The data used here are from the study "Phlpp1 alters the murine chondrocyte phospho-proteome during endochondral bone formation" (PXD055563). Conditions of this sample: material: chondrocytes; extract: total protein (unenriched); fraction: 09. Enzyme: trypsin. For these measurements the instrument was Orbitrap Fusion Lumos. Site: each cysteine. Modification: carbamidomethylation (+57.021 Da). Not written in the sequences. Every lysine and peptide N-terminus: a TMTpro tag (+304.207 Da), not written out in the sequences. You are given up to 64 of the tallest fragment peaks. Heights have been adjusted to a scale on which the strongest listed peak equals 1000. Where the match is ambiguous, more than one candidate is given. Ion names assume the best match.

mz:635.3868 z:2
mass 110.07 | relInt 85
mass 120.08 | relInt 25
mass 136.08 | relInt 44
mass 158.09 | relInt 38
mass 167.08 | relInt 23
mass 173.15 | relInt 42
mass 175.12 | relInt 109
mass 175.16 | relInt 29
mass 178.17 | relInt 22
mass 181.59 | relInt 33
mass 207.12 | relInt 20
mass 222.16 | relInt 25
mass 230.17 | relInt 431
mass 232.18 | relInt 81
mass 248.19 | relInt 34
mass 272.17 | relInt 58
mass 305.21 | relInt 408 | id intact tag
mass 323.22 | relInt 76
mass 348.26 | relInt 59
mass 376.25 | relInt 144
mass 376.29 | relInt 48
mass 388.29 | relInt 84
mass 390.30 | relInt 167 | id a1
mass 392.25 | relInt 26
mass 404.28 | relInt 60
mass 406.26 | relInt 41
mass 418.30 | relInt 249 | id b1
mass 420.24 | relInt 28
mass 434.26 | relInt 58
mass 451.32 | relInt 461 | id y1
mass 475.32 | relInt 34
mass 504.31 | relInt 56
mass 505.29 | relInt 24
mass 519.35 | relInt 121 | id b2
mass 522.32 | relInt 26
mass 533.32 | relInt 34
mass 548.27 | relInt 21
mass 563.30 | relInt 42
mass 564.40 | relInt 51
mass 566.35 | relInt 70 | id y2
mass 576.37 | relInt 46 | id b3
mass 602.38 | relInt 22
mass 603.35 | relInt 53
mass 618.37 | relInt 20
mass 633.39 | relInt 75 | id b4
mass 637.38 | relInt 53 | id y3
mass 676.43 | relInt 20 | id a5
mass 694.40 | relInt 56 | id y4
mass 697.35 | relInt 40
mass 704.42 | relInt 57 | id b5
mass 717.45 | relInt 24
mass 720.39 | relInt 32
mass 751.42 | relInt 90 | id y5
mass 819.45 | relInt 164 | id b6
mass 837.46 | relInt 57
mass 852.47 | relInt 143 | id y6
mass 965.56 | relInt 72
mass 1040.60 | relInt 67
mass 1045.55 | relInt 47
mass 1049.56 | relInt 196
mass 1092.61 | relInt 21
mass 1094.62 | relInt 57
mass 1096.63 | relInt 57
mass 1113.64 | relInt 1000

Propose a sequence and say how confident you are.
LTGGADK
Estimated probability: 99%

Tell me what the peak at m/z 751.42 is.
That peak, m/z 751.42, is y5: the last 5 residues (GGADK), charge 1+.

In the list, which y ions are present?
y1, y2, y3, y4, y5 and y6.

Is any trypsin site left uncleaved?
No missed sites.